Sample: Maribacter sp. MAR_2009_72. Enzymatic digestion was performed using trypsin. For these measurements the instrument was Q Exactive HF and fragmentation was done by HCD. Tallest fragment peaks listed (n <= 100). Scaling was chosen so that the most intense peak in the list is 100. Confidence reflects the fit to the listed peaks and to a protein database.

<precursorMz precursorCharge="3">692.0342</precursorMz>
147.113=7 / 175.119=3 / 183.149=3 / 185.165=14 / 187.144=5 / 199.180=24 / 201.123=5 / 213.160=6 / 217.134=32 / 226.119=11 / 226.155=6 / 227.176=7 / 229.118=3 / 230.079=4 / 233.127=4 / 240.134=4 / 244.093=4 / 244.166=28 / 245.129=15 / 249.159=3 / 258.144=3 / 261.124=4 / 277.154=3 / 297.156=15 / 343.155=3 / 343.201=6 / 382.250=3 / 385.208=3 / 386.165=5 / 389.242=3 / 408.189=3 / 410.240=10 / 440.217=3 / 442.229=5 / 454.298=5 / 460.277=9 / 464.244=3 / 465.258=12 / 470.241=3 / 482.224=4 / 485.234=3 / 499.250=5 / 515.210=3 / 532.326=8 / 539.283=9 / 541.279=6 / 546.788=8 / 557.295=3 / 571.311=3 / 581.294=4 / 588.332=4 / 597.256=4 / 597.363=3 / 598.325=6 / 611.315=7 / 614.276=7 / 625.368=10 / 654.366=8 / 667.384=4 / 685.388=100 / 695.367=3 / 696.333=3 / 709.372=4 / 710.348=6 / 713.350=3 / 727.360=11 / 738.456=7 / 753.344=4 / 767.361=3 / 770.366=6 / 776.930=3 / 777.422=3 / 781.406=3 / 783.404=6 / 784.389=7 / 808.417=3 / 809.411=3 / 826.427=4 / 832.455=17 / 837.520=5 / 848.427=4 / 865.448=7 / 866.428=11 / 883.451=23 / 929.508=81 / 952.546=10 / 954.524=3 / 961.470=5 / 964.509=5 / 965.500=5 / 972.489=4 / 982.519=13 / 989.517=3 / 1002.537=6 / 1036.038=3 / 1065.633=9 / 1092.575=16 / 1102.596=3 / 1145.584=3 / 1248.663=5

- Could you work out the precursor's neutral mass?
  2073.081 Da, the result of (m/z minus 1.00728) times 3.

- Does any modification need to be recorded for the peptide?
  No.

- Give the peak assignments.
  y6 at 685.388 | y8 at 929.508 | internal PF-CO at 217.134 | b9 at 883.451 | y7 at 832.455 | y9 at 1092.575 | internal PF at 245.129 | internal PQA at 297.156 | a2 at 185.165 | b10 at 982.519 | y8++ at 465.258 | b7 at 727.360 | internal PQ at 226.119 | b9-NH3 at 866.428 | internal PQAL at 410.240 | y4 at 460.277 | internal PQALE at 539.283 | y9++ at 546.788 | y1 at 147.113 | b9-H2O at 865.448 | y6++ at 343.201 | b6 at 598.325 | b2 at 213.160 | internal PFPQA at 541.279 | internal VGDN at 386.165 | internal NVEV at 442.229 | b10-H2O at 964.509 | internal VE-CO at 201.123 | b10-NH3 at 965.500 | y11 at 1248.663 | b5 at 499.250 | b6-NH3 at 581.294 | y18-NH3++ at 972.489 | b8 at 826.427 | internal YP at 261.124 | internal DN at 230.079 | y6-H2O at 667.384 | b5-NH3 at 482.224 | y5 at 588.332 | internal YP-CO at 233.127 | y3 at 389.242 | y2-H2O at 258.144 | b8-NH3 at 809.411 | internal VE at 229.118 | a10 at 954.524 | y5-NH3 at 571.311 | internal PFPQ at 470.241 | internal YPF at 408.189 | b8-H2O at 808.417 | b11 at 1145.584 | b4 at 385.208

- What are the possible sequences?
  LVGDNVEVGVYPFPQALEK
Reliability: confident

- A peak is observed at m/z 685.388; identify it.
  m/z 685.388 is due to y6, that is, the last 6 residues (PQALEK), charge 1+.

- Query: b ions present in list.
  b2, b4, b5, b6, b7, b8, b9, b10 and b11.

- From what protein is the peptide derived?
  Translation initiation factor IF-3 (SAMN05192540_2409, A0A1H4PXI9, Maribacter dokdonensis), residues 8 to 26.

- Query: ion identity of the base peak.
  The peak at m/z 685.388 comes from y6, that is, the last 6 residues (PQALEK), charge 1+.